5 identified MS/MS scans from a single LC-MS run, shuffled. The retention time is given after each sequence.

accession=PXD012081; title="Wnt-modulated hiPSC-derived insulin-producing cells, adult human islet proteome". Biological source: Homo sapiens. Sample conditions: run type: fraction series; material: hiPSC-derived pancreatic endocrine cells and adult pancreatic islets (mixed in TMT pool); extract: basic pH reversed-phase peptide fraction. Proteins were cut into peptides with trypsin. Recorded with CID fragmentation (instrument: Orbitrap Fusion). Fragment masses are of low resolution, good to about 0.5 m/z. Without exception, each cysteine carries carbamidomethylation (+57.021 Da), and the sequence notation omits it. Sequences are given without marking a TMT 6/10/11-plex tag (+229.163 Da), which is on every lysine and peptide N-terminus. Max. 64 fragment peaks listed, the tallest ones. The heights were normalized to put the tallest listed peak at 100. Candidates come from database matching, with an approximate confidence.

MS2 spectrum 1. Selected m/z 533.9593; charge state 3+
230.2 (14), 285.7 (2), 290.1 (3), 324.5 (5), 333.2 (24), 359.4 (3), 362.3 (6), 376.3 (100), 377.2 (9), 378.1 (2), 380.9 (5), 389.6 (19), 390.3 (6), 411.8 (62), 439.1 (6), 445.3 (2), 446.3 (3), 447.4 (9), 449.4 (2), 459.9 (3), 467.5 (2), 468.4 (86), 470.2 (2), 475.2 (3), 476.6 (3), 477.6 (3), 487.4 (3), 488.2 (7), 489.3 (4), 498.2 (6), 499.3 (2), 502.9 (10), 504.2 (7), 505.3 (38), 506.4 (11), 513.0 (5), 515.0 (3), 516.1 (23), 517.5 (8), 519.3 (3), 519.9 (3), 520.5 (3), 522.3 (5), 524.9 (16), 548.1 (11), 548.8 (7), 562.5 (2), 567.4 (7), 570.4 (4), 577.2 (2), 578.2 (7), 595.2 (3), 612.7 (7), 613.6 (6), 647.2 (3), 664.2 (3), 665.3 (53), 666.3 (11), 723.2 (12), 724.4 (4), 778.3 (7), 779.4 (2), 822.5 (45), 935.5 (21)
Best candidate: SFMQVLCEK
Probability correct: 99%
What each peak is:
y3++	333.2
y1	376.3
y1 isotope	377.2
y4++	389.6
b5++	411.8
b2-H2O	446.3
b6++	468.4
y2	505.3
y2 isotope	506.4
b7++	548.1
b3	595.2
y3	665.3
y3 isotope	666.3
b4	723.2
y4	778.3
y4 isotope	779.4
b5	822.5
b6	935.5
Recorded at 126.1 min

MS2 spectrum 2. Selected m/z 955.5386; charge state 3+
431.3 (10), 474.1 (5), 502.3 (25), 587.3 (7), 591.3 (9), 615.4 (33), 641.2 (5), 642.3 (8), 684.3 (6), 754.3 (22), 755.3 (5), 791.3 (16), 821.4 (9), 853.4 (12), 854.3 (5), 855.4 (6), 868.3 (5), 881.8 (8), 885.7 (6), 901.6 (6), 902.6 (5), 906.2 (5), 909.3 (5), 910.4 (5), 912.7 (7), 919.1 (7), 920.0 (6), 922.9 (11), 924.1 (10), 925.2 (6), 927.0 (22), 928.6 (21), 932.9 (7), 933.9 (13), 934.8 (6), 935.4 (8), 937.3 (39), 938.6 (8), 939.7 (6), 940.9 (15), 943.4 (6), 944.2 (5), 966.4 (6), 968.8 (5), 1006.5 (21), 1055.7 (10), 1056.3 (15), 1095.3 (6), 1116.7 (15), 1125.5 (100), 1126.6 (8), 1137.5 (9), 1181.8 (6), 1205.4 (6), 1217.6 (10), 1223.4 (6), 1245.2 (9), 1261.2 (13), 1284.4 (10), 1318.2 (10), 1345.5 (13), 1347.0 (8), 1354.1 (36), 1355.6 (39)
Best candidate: NSAIPSELNEKQELVYTNK
Probability correct: 99%
What each peak is:
b2	431.3
b3	502.3
y3	591.3
b4	615.4
y4	754.3
y4 isotope	755.3
y9++	791.3
b11++	821.4
y5	853.4
y5 isotope	854.3
y10++	855.4
b12++	885.7
b7-H2O	910.4
y11++	912.7
b7	928.6
b14++	1006.5
b15++	1056.3
y15-H2O++	1116.7
y15++	1125.5
b16++ or b9-H2O	1137.5
y17++	1217.6
b18++	1245.2
y18++	1261.2
Recorded at 110.6 min

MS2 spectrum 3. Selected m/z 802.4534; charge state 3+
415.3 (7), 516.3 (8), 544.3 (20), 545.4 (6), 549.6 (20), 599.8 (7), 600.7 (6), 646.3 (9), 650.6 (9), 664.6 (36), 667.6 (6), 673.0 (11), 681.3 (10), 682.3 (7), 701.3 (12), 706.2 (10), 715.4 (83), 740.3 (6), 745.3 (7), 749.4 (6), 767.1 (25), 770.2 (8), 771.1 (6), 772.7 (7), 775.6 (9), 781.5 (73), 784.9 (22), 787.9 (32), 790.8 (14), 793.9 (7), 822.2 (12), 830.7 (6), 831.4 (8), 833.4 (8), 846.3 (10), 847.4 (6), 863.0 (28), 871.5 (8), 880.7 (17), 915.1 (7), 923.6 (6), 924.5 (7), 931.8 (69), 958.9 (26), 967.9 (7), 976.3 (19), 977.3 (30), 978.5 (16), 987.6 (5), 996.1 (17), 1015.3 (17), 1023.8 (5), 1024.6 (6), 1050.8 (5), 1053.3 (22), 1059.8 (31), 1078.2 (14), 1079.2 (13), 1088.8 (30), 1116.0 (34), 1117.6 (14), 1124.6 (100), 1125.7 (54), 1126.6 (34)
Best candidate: ANEPVKTETMTVSSLAIR
Probability correct: 99%
What each peak is:
b2	415.3
a3	516.3
b3	544.3
b3 isotope	545.4
b6++	549.6
b7++	599.8
y6	646.3
y16+++ or b8++	664.6
b9-H2O++	706.2
b9++	715.4
b5	740.3
y7	745.3
y13++	833.4
y8	846.3
y8 isotope	847.4
b12++	880.7
y15++	931.8
y16++	996.1
b15-H2O++	1015.3
y17++	1053.3
b16++	1059.8
b17++	1116.0
Recorded at 98.4 min

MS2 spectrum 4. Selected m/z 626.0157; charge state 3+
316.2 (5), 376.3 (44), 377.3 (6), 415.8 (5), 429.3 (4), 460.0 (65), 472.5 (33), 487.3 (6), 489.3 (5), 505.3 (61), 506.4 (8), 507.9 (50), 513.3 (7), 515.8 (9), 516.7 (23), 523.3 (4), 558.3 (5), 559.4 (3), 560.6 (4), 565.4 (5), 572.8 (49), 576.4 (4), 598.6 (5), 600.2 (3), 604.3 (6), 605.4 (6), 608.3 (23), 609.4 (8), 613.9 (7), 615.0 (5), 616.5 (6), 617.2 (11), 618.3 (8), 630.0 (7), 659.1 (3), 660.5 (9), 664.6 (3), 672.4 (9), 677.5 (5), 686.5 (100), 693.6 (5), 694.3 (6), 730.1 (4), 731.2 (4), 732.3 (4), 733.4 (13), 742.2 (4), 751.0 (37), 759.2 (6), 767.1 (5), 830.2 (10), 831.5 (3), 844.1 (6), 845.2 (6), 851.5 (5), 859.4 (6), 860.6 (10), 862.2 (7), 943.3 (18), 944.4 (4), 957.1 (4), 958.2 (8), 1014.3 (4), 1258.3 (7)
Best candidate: SLEAEALAEDIEK
Probability correct: 99%
What each peak is:
y1	376.3
y1 isotope	377.3
b7++	472.5
y2	505.3
y2 isotope	506.4
b8++	507.9
y3-H2O	600.2
y10++	659.1
b11++	686.5
y4	733.4
b12++	751.0
b5	759.2
b6	830.2
y5	862.2
b7	943.3
b7 isotope	944.4
b8	1014.3
b10	1258.3
Recorded at 123.5 min

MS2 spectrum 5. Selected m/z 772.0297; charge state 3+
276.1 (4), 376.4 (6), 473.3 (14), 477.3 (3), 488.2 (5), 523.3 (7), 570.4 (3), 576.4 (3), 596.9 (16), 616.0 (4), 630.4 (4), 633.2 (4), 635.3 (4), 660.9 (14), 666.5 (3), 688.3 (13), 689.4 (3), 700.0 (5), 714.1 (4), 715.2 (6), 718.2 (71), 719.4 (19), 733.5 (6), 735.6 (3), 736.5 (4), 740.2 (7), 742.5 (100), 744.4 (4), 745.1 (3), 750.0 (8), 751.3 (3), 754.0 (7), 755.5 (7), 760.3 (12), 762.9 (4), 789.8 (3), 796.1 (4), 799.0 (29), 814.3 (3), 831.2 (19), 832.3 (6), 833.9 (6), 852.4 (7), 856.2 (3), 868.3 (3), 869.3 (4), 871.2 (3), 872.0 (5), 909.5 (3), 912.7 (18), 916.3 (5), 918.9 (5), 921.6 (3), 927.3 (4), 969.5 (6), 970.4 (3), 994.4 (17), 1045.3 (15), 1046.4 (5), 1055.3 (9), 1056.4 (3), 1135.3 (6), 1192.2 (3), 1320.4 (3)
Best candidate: ELSEPMEFQYLPDTDDR
Probability correct: 99%
What each peak is:
y4-H2O	488.2
b8++	596.9
y10++	635.3
b9++	660.9
b4	688.3
b4 isotope	689.4
y6	718.2
y6 isotope	719.4
b10++	742.5
b11++	799.0
y7	831.2
y7 isotope	832.3
y15-H2O++	912.7
b6	916.3
y8	994.4
b7	1045.3
b7 isotope	1046.4
Recorded at 139.5 min